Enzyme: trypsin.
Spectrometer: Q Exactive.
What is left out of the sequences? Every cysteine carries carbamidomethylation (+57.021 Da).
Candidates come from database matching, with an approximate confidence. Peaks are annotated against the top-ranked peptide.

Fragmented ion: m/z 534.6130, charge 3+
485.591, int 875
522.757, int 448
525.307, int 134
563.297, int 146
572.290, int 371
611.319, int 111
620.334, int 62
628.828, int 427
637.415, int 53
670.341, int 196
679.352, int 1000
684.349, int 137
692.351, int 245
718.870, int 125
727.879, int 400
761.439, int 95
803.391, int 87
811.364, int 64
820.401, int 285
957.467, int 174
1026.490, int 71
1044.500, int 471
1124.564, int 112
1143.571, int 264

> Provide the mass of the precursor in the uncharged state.
Using (m/z − 1.00728) × 3, the mass is 1600.817 Da.

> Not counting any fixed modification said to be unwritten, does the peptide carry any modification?
No.

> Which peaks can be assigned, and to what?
{"485.591": "y13+++", "522.757": "y9++", "563.297": "y5", "572.290": "y10++", "611.319": "b11-H2O++", "620.334": "b11++", "628.828": "y11++", "670.341": "y12-H2O++", "679.352": "y12++", "692.351": "y6", "718.870": "y13-H2O++", "727.879": "y13++", "803.391": "y7-NH3", "820.401": "y7", "957.467": "y8", "1026.490": "y9-H2O", "1044.500": "y9", "1143.571": "y10"}

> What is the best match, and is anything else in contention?
1. FPTLVSHQESLESK (confidence 0.99)